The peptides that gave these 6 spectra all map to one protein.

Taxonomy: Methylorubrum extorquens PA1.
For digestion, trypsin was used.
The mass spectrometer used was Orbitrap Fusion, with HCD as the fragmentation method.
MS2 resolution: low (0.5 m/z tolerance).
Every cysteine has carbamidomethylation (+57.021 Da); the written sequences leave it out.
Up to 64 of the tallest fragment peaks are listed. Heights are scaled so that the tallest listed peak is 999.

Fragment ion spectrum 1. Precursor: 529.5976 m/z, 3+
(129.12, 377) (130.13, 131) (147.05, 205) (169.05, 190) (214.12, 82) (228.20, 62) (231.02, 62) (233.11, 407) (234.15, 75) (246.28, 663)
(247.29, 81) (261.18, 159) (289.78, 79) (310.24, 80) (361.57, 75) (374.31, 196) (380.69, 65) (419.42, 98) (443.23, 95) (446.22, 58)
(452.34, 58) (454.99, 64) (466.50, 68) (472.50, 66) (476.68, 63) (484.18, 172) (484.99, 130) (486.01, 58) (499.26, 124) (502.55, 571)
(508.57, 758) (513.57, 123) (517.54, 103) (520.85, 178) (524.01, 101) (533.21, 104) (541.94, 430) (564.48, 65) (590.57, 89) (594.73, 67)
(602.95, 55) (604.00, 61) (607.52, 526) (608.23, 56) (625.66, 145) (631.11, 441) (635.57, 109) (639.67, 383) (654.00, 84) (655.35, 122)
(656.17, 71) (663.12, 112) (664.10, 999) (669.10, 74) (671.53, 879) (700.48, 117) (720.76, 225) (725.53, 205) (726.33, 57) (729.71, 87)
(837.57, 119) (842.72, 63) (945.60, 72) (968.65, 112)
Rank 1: M(ox)LLMHANNREDVK (98%)
Annotation: 129.12 is y1-H2O | 147.05 is y1 | 228.20 is y2-H2O | 233.11 is a2 | 246.28 is y2 | 261.18 is b2 | 374.31 is b3 | 380.69 is y6^2+ | 443.23 is y11^3+ | 524.01 is precursor-H2O^3+ | 541.94 is y9^2+ | 607.52 is y10^2+ | 664.10 is y11^2+ | 671.53 is b11^2+ | 720.76 is y12^2+ or b12^2+ | 945.60 is y8

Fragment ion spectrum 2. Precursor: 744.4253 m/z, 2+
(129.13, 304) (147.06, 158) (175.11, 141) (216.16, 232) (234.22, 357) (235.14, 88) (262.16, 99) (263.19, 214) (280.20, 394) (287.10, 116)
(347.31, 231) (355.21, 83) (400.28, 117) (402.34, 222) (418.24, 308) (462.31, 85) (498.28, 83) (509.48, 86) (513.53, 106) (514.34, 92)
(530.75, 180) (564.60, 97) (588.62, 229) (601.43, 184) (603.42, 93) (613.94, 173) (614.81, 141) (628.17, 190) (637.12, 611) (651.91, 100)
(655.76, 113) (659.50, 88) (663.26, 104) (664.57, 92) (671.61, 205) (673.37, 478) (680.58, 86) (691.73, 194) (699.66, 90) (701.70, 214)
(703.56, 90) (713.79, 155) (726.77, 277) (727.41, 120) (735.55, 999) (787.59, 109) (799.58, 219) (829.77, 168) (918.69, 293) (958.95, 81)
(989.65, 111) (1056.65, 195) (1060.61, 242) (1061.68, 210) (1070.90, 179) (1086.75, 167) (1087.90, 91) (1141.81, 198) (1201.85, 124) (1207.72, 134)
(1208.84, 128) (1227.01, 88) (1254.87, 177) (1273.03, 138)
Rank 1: SKADQEKLGIALSK (99%)
Annotation: 129.13 is y1-H2O | 147.06 is y1 | 216.16 is b2 | 234.22 is y2 | 287.10 is b3 | 347.31 is y3 | 402.34 is b4 | 418.24 is y4 | 513.53 is y5-H2O or b5-NH3 | 588.62 is y6 | 601.43 is y11^2+ | 628.17 is b12^2+ or y12-H2O^2+ | 637.12 is y12^2+ | 659.50 is b6 | 701.70 is y7 | 735.55 is precursor-H2O^2+ | 787.59 is b7 | 829.77 is y8 | 958.95 is y9 | 1070.90 is b10 | 1086.75 is y10 | 1087.90 is y10 isotope | 1141.81 is b11 | 1201.85 is y11 | 1254.87 is b12 | 1273.03 is y12

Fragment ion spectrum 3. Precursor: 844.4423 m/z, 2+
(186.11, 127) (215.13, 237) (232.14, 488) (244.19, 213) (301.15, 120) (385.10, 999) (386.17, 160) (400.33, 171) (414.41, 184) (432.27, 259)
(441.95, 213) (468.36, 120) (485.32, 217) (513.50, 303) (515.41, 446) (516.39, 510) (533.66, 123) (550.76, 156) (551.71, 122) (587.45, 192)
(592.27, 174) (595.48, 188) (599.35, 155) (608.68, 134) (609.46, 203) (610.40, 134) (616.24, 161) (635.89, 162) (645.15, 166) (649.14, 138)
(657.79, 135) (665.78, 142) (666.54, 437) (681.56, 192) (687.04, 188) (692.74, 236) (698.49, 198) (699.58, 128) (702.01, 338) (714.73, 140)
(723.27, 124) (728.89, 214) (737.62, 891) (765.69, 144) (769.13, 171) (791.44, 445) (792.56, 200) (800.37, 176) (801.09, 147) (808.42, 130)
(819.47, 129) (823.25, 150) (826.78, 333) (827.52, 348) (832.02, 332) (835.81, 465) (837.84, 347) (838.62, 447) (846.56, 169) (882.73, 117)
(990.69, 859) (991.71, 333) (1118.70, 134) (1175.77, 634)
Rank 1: VDANIGQPQVAYREK (99%)
Annotation: 215.13 is b2 | 400.33 is b4 | 414.41 is y3-H2O | 432.27 is y3 | 485.32 is a5 | 513.50 is b5 | 595.48 is y4 | 645.15 is y11^2+ | 666.54 is y5 | 698.49 is b7 | 702.01 is y12^2+ | 737.62 is y13^2+ | 765.69 is y6 | 835.81 is precursor-H2O^2+ | 990.69 is y8 | 991.71 is y8 isotope | 1118.70 is y9 | 1175.77 is y10

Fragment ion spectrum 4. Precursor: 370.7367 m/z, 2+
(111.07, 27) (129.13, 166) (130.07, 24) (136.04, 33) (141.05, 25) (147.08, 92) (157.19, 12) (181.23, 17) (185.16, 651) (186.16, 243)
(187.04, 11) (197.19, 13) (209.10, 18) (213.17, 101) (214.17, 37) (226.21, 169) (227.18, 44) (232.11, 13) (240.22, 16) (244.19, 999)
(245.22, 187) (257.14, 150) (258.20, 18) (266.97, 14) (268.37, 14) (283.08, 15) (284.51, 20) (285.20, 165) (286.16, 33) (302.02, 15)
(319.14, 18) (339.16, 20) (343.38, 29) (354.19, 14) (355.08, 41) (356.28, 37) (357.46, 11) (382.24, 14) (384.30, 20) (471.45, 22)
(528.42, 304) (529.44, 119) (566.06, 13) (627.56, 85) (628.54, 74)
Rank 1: IVGGAVPK (99%)
Annotation: 129.13 is y1-H2O | 147.08 is y1 | 185.16 is a2 | 213.17 is b2 | 226.21 is y2-H2O | 244.19 is y2 | 343.38 is y3 | 471.45 is y5 | 528.42 is y6 | 529.44 is y6 isotope | 627.56 is y7

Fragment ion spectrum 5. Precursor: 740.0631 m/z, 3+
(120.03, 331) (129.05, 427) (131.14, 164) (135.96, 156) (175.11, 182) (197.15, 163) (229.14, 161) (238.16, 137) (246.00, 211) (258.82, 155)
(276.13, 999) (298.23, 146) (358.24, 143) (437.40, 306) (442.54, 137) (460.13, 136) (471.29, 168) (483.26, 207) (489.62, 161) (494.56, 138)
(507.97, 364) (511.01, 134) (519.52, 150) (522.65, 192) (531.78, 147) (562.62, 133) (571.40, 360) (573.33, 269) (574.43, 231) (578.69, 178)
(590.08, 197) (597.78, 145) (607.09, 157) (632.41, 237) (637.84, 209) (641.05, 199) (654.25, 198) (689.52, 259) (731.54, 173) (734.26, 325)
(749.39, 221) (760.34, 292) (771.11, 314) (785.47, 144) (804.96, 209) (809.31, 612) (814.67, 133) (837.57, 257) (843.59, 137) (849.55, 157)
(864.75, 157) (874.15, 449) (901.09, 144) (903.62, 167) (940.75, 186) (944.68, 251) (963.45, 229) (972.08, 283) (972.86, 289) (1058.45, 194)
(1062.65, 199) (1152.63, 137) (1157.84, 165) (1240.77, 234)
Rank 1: EDVKEAFAGDIVALAGLKDTR (99%)
Annotation: 120.03 is Imm-F | 175.11 is y1 | 276.13 is y2 | 437.40 is y8^2+ | 519.52 is y4 | 522.65 is y10^2+ or b10-H2O^2+ | 531.78 is b10^2+ | 573.33 is a5 | 632.41 is y5 | 637.84 is b12^2+ | 654.25 is b6-H2O | 689.52 is y6 | 734.26 is precursor-H2O^3+ | 760.34 is y7 | 809.31 is y16^2+ | 874.15 is y17^2+ | 944.68 is y9 | 972.08 is b19^2+ | 1062.65 is b10

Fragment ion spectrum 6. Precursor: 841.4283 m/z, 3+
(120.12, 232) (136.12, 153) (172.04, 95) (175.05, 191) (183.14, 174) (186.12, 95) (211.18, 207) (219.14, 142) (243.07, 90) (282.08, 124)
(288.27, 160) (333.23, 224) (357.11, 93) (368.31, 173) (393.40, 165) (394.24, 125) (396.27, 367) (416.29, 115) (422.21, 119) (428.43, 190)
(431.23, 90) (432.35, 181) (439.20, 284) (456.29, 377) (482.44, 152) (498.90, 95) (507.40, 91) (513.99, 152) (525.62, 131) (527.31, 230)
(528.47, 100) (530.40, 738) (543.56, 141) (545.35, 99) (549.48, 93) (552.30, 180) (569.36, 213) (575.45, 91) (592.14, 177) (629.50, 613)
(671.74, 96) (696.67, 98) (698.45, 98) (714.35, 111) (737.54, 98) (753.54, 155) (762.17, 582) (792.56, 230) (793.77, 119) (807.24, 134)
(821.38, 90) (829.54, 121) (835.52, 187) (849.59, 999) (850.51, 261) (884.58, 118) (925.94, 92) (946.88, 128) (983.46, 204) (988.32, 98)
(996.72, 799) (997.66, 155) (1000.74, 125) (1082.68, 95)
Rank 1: GNANVINAM(ox)VPLANMFGYVNQLR (99%)
Annotation: 120.12 is Imm-F | 136.12 is Imm-Y | 288.27 is y2 | 416.29 is y3 | 456.29 is b5 | 498.90 is y8^2+ | 530.40 is y4 | 549.48 is b11^2+ | 569.36 is b6 | 629.50 is y5 | 698.45 is b14^2+ | 762.17 is y13^2+ | 792.56 is y6 | 835.52 is precursor-H2O^3+ | 849.59 is y7 | 850.51 is y7 isotope | 996.72 is y8 | 997.66 is y8 isotope

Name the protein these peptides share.
Elongation factor G (fusA, A9W4P8).

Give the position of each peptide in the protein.
MLLMHANNREDVK (355-367), EDVKEAFAGDIVALAGLKDTR (364-384), SKADQEKLGIALSK (416-429), VDANIGQPQVAYREK (471-485), IVGGAVPK (528-535), GNANVINAMVPLANMFGYVNQLR (637-659).

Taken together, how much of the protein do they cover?
90 of 691 residues (13%).